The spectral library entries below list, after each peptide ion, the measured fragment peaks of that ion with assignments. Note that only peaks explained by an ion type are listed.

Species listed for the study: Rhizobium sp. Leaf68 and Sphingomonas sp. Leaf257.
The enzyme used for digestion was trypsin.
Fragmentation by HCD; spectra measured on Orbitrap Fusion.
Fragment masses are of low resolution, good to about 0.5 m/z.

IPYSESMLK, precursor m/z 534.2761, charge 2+
'129.13','0.10' <y(1)-H2O>;
'136.08','0.05' <imm Y>;
'147.09','0.09' <y(1)>;
'183.11','0.06' <a(2)>;
'211.11','0.07' <b(2)>;
'260.19','0.04' <y(2)>;
'477.83','1.00' <y(8)^2>;
'607.25','0.04' <y(5)>;
'694.38','0.36' <y(6)>;
'695.31','0.08' <y(6) isotope>;
'790.41','0.02' <b(7)-H2O>;
'808.29','0.02' <b(7)>;
'857.43','0.32' <y(7)>;
'858.43','0.06' <y(7) isotope>;
'954.53','0.16' <y(8)>;
'955.48','0.04' <y(8) isotope>
Assignment confidence: very high, 99%

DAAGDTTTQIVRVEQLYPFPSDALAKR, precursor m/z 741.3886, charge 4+
'136.12','0.47' <imm Y>;
'159.08','0.77' <a(2)>;
'187.09','1.00' <b(2)>;
'258.06','0.31' <b(3)>;
'315.18','0.09' <b(4)>;
'357.26','0.10' <y(3)-NH3>;
'429.34','0.93' <y(8)^2>;
'502.96','0.13' <y(9)^2 or y(13)^3>;
'513.26','0.13' <b(6)-H2O>;
'551.31','0.46' <y(10)^2>;
'558.42','0.17' <y(5)>;
'615.49','0.09' <b(12)^2>;
'630.85','0.09' <y(16)^3>;
'632.85','0.22' <y(11)^2>;
'664.80','0.13' <b(13)^2>;
'673.33','0.11' <y(6)>;
'760.51','0.14' <y(7)>;
'793.56','0.11' <b(15)^2>;
'857.53','1.00' <y(8)>;
'858.50','0.34' <y(8) isotope>;
'1101.61','0.60' <y(10)>;
'1102.66','0.30' <y(10) isotope>
Assignment confidence: very high, 99%